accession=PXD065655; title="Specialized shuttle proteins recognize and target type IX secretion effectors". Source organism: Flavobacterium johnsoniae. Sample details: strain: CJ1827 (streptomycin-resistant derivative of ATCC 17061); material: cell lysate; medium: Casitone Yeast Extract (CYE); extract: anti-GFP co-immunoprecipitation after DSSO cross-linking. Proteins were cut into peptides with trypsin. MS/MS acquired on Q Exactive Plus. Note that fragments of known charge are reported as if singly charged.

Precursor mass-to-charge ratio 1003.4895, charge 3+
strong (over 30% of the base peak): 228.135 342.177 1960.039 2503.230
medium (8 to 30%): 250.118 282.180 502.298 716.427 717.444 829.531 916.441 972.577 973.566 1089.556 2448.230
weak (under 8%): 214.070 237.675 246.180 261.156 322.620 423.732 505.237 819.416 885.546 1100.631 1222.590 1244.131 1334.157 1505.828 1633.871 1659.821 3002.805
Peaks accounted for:
- 261.156: y2 +NK
- 502.298: y5 +GAI
- 716.427: y7 +TI
- 1633.871: y15
- 1089.556: y20 2+
- 1334.157: y24 2+
- 228.135: b2 +NI
- 342.177: b3 +N
- 505.237: b4 +Y
Hits:
* NINYPNDSEDNVKEFADN(deam)VITIGAINK, 0.65
* NINYPNDSEDN(deam)VKEFADNVITIGAINK, 0.10
* NINYPNDSEDNVKEFADNVITIGAINK selected as M+1, 0.05